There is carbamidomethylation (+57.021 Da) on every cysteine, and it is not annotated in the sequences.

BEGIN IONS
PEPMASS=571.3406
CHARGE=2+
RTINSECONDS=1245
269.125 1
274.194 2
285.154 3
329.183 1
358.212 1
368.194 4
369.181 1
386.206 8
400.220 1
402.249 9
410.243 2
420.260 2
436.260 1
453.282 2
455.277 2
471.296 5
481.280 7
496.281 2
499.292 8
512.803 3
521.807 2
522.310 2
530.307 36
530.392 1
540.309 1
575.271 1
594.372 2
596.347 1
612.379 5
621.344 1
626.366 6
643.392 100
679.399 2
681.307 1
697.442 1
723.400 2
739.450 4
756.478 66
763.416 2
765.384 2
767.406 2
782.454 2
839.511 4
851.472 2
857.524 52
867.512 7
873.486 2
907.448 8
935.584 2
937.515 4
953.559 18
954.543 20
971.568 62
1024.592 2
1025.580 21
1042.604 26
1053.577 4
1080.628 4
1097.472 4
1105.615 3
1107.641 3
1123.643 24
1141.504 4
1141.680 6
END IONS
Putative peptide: VANTLLQQVR (high, 99%)
Calculated monoisotopic mass: 1140.6615 Da; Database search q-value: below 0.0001
Explained peaks:
285.15	b3
329.18	int(NTL)
358.21	a4
368.19	b4-H2O
369.18	b4-NH3
386.21	b4
400.22	int(ANTL)
402.25	y3
420.26	y7-H2O 2+
471.30	a5
481.28	b5-H2O
499.29	b5
512.80	y9-H2O 2+
521.81	y9 2+
530.31	y4
612.38	b6
626.37	y5-NH3
643.39	y5
739.45	y6-NH3
756.48	y6
839.51	y7-H2O
851.47	b8-NH3
857.52	y7
953.56	y8-H2O
954.54	y8-NH3
971.57	y8
1024.59	y9-H2O
1025.58	y9-NH3
1042.60	y9
1141.68	p

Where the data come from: Source organism: Phytophthora nicotianae. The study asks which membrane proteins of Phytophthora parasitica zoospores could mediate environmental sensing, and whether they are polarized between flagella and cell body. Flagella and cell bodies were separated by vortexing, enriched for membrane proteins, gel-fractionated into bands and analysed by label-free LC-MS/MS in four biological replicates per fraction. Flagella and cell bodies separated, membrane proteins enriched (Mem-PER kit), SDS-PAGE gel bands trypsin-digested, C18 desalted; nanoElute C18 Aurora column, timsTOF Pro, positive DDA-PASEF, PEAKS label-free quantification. Conditions of this sample: material: zoospore flagella membrane fraction; time: zoospore stage; medium: V8 liquid medium, then 2% water agar for 7 days, zoospores released in water; extract: membrane-enriched (Mem-PER), SDS-PAGE gel band in-gel tryptic digest. Digestion: trypsin. The instrument used was timsTOF Pro.